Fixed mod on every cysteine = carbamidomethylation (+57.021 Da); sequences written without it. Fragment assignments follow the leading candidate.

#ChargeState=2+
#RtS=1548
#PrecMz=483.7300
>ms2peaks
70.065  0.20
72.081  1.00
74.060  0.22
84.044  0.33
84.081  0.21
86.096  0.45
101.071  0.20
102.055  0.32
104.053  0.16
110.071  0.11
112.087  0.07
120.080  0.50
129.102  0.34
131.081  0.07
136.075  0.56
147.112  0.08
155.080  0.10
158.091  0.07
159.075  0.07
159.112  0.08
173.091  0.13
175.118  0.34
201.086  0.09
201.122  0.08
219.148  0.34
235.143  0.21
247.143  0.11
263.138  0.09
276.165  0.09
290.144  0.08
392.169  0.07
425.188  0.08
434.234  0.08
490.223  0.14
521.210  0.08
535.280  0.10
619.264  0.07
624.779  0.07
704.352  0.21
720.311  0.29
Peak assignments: V immonium (72.081), T immonium (74.060), E-H2O immonium (84.044), E immonium (102.055), R-NH3 immonium (112.087), F immonium (120.080), y1-NH3 (158.091), y1 (175.118), a2 (219.148), b2 (247.143), y2 (290.144), y7-H2O 2+ (425.188), y4 (490.223), y5 (619.264), y6 (720.311)
Candidate sequences:
  VFTEAEDR (confidence 0.99)
Modified residues: none
Formula: C41H63N11O16
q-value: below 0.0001

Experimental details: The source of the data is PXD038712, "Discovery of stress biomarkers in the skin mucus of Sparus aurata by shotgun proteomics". This sample is of Sparus aurata origin. The sample: material: skin mucus; treatment: repeated net-handling. The protease here was trypsin. The instrument used was Q Exactive.